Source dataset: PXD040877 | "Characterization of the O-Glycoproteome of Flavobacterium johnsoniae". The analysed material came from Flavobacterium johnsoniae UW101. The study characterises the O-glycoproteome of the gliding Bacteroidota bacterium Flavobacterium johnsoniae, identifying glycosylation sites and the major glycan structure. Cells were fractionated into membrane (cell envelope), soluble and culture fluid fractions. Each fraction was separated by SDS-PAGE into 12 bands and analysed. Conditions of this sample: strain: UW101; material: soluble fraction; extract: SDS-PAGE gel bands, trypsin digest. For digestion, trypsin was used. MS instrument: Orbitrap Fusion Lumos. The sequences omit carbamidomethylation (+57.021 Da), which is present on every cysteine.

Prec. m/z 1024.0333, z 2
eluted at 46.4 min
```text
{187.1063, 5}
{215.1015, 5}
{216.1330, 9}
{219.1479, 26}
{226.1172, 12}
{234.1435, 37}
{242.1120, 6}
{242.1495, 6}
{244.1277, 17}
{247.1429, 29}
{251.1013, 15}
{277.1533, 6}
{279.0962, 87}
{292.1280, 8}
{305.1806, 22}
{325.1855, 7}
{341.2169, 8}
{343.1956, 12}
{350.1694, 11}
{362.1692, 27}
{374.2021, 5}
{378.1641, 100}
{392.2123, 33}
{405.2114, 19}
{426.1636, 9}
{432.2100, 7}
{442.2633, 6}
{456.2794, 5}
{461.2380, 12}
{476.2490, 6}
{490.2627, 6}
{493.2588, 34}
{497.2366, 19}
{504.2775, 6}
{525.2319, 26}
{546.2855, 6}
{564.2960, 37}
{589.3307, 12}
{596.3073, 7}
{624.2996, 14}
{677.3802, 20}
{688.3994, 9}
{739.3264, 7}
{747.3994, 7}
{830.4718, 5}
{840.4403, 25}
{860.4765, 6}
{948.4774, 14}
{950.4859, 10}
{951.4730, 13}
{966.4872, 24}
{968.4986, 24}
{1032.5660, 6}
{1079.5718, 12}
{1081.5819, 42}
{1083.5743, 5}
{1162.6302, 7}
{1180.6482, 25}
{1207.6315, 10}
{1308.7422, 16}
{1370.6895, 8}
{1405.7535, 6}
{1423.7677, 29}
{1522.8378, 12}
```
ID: YDVFVDKVIQYLATSASK (99%)
Molecular formula: C95H147N21O29
Share of listed intensity explained: 91%
Backbone bonds with an ion: 15 of 17
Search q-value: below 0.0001
Neutral mass: 2046.052 Da
What each peak is:
234.1435  y2 +SK
305.1806  y3 +A
392.2123  y4 +S
493.2588  y5 +T
564.2960  y6 +A
677.3802  y7 +L
840.4403  y8 +Y
968.4986  y9 +Q
1081.5819  y10 +I
1180.6482  y11 +V
1308.7422  y12 +K
1423.7677  y13 +D
1522.8378  y14 +V
279.0962  b2 +YD
378.1641  b3 +V
525.2319  b4 +F
624.2996  b5 +V
739.3264  b6 +D
966.4872  b8 +KV
1079.5718  b9 +I
1207.6315  b10 +Q
1370.6895  b11 +Y
216.1330  y2-18
374.2021  y4-18
546.2855  y6-18
950.4859  y9-18
951.4730  y9-17
1162.6302  y11-18
1405.7535  y13-18
948.4774  b8-18
251.1013  a2
350.1694  a3
497.2366  a4
596.3073  a5
187.1063  int DV-28
215.1015  int DV
219.1479  int VF-28
242.1495  int IQ
244.1277  int DK
247.1429  int VF
277.1533  int YL
292.1280  int QY
341.2169  int VIQ
343.1956  int VDK
362.1692  int DVF
405.2114  int IQY
442.2633  int VDKV
456.2794  int DKVI
461.2380  int DVFV
476.2490  int QYLA
490.2627  int FVDK
504.2775  int VIQY